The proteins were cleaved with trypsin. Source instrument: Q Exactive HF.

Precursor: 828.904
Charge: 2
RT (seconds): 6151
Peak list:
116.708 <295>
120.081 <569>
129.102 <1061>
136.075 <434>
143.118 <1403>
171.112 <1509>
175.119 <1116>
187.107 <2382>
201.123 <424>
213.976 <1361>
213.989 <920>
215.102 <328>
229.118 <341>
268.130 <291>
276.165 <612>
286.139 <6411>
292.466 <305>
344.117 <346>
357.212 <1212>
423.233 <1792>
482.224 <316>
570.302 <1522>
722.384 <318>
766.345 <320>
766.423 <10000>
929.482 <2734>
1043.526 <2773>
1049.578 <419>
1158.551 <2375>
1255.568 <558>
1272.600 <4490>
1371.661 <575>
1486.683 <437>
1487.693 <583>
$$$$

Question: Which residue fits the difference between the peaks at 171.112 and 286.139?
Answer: The two peaks differ by 115.027; this matches aspartate (D), residue mass 115.027.

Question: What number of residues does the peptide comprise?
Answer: Residue count: 14.

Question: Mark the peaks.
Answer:
y1 +R: 175.119
y2 +T: 276.165
y3 +F: 423.233
y4 +F: 570.302
y6 +PV: 766.423
y7 +Y: 929.482
y8 +N: 1043.526
y9 +D: 1158.551
y10 +N: 1272.600
y11 +V: 1371.661
y12 +D: 1486.683
b2 +VA: 171.112
b3 +D: 286.139
y10-NH3: 1255.568
b3-H2O: 268.130
b5-NH3: 482.224
a2: 143.118
DV-CO internal: 187.107
DV internal: 215.102
NDN internal: 344.117
immonium F: 120.081
immonium Y: 136.075
y12 isotope: 1487.693

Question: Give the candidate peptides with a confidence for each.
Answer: VADVNDNYPVFFTR
Match confidence: almost certain

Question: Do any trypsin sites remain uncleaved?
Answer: Missed cleavages: none.

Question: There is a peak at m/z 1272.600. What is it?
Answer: The ion at m/z 1272.600 is y10, corresponding to the last 10 residues (NDNYPVFFTR), charge 1+.